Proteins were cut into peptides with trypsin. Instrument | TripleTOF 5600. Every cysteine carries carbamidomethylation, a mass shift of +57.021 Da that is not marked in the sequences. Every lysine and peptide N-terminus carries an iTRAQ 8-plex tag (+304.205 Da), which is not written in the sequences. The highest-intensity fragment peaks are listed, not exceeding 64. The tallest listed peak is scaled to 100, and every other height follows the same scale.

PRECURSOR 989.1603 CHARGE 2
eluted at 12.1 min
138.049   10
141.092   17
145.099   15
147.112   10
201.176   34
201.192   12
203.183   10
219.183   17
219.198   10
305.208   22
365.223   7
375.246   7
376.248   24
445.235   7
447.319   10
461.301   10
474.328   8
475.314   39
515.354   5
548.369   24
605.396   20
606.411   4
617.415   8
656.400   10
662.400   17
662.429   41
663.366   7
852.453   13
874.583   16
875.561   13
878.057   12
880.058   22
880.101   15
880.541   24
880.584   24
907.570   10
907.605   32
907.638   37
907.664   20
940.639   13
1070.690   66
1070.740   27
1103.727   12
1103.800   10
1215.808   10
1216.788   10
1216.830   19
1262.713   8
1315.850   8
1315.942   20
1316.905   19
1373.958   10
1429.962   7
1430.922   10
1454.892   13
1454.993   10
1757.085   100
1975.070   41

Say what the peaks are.
548.369,y2
605.396,y3
874.583,y6
1070.690,y8
376.248,b1
475.314,b2
907.605,b3
1103.727,b5
1216.830,b6
1429.962,b9
447.319,a2

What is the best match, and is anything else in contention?
AVKPVIVGGPK
Conf.: 0.90
Competing matches: AVKPVLVGGPK (0.10)

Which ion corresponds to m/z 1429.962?
The peak at m/z 1429.962 comes from b9, that is, the first 9 residues (AVKPVIVGG), charge 1+.

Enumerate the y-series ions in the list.
y2, y3, y6 and y8.

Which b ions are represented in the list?
b1, b2, b3, b5, b6 and b9.

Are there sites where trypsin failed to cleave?
None.